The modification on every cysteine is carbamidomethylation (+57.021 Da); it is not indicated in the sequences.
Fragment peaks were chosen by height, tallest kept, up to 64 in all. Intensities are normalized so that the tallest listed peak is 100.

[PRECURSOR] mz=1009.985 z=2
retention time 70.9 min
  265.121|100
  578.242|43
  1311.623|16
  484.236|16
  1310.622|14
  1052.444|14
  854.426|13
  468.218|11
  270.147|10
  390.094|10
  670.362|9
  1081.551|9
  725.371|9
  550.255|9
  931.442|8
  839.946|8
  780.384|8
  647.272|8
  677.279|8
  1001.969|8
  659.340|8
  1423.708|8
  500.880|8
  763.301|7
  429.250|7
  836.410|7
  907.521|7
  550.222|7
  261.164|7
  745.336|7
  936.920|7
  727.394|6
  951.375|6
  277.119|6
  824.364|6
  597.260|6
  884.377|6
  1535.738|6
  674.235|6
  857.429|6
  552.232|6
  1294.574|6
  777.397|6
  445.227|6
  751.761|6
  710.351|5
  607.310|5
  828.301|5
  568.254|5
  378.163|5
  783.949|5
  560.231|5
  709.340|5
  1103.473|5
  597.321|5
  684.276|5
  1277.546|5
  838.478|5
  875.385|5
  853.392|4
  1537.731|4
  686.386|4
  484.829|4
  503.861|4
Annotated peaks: 484.236 is y4; 597.321 is y5; 725.371 is y6; 854.426 is y7; 1081.551 is y9; 1310.622 is y11; 1423.708 is y12; 265.121 is b2; 709.340 is b6; 824.364 is b7; 1052.444 is b9; 1294.574 is b11; 1535.738 is b13; 836.410 is y7-H2O; 578.242 is b5-H2O; 1277.546 is b11-NH3; 445.227 is int. LTTE; 1311.623 is y11 isotope
Interpretation: ELTTEIDNNIEQISSYK + a sodium ion in place of a proton (+21.982 Da) (site open)
Posterior probability: 90%
Protein match: Keratin, type I cytoskeletal 10 (KRT10, P13645)
Protein's organism: Homo sapiens
Observed mass: 2017.955 Da

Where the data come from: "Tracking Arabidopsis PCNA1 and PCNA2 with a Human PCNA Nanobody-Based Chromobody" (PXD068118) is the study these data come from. The sample derives from Arabidopsis thaliana. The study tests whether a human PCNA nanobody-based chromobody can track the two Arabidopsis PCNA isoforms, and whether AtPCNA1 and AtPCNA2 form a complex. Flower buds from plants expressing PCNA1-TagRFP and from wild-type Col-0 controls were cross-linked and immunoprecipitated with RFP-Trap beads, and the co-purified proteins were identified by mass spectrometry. Conditions of this sample: material: flower buds; genotype: pPCNA1-PCNA1-TagRFP expressing; treatment: pull-down with RFP-Trap; extract: formaldehyde cross-linked RFP-Trap immunoprecipitate. Protein cleavage by trypsin. For these measurements the instrument was timsTOF Pro 2.